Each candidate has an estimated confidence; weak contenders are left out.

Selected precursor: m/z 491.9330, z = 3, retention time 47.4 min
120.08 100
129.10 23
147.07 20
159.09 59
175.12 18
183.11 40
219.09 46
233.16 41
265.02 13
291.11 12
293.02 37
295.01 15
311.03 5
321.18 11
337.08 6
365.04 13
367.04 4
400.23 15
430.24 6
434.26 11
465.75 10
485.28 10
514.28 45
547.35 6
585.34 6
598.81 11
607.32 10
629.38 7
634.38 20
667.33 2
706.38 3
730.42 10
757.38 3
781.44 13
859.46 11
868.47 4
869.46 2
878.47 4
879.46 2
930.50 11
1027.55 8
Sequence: FLWPAETTKPQR
How sure: firm, 99%
Modified residues: none; Chemical formula: C69H104N18O18; Theoretical neutral mass: 1472.7776 Da; Error: -0.3 ppm; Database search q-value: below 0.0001; Protein match: Mitochondrial mRNA pseudouridine synthase Rpusd3 (Rpusd3, Q14AI6)
Peaks accounted for:
imm F: 120.08
imm W: 159.09
y1: 175.12
a2: 233.16
y3: 400.23
y7(2+): 430.24
y8(2+): 465.75
y9(2+): 514.28
y10-NH3(2+): 598.81
y10(2+): 607.32
y5: 629.38
y6: 730.42
y7: 859.46
y8: 930.50
y9: 1027.55
Further peaks fit a co-eluting peptide: NSFSILSSK, charge 2, m/z 491.76; its peaks: y3 321.18, y4 434.26, y5 547.35, y6 634.38, y7 781.44, y8 868.47

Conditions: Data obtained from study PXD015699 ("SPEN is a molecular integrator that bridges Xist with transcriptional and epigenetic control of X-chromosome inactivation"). Sample from Mus musculus. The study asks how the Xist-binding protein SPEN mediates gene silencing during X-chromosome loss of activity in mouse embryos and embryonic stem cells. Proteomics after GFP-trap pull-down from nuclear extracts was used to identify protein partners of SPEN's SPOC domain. Conditions of this sample: material: nuclear extract; extract: GFP-trap immunoprecipitate. Enzyme: trypsin. The peptide ions were fragmented by HCD; the mass spectrometer was Q Exactive HF-X.